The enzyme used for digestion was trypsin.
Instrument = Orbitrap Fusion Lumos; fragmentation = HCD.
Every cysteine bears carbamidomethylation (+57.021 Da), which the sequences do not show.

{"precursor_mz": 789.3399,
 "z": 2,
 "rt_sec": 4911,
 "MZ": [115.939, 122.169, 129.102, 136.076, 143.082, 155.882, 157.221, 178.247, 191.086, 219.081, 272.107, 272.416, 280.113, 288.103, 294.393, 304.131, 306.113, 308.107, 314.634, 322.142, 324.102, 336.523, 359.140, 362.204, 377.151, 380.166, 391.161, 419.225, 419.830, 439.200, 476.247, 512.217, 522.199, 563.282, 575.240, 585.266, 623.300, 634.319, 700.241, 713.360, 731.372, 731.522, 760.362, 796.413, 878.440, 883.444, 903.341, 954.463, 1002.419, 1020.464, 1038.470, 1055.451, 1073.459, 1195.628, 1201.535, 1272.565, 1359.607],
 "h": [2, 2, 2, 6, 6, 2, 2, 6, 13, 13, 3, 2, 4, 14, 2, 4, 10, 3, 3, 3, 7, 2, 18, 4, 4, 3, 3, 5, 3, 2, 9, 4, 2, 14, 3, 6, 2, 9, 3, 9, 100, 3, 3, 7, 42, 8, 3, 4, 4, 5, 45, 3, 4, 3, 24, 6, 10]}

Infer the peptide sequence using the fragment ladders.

Precursor record: m/z 789.3399 | charge 2+ | neutral mass 1576.665 Da.

y ladder (C-terminus first), start = water + proton (19.018):
y? 362.204: +343.186 = a gap of unknown composition
y? 419.225: +57.021 = G
y? 476.247: +57.022 = G
y? 563.282: +87.035 = S
y? 634.319: +71.037 = A
y? 731.372: +97.053 = P
y? 878.440: +147.068 = F
y? 1038.470: +160.030 = C(+57.02)
y? 1201.535: +163.065 = Y
y? 1272.565: +71.030 = A
y? 1359.607: +87.042 = S
Final y -> MH+: 218.07 = possibly A + M(+15.99), or M + S

b ladder, starting at 1.007 for a proton, read from the N-terminus:
b2 219.081: +218.074 = possibly A + M(+15.99), or M + S
b3 306.113: +87.032 = S
b4 377.151: +71.038 = A
b6 700.241: +323.090 = possibly C(+57.02) + Y

So far the sequence reads [gap 218.074]SAYCFPASGG[gap 343.186], with masses in place of the unread parts.

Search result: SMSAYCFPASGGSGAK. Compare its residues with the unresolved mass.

SM weighs 218.073, for the gap of 218.074.
SGAK weighs 343.186, for the gap of 343.186.
The whole peptide comes to 1576.665 Da, against 1576.665 measured.

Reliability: 99%
Fragment annotation:
y4: 362.204
y5: 419.225
y6: 476.247
y7: 563.282
y8: 634.319
y9: 731.372
y10: 878.440
y11: 1038.470
y12: 1201.535
y13: 1272.565
y14: 1359.607
b2: 219.081
b3: 306.113
b4: 377.151
b6: 700.241
y1-H2O: 129.102
y9-H2O: 713.360
y11-H2O: 1020.464
b3-H2O: 288.103
b4-H2O: 359.140
b5-H2O: 522.199
a2: 191.086
CF-CO internal: 280.113
SAY-H2O internal: 304.131
CF internal: 308.107
SAY internal: 322.142
YC internal: 324.102
immonium Y: 136.076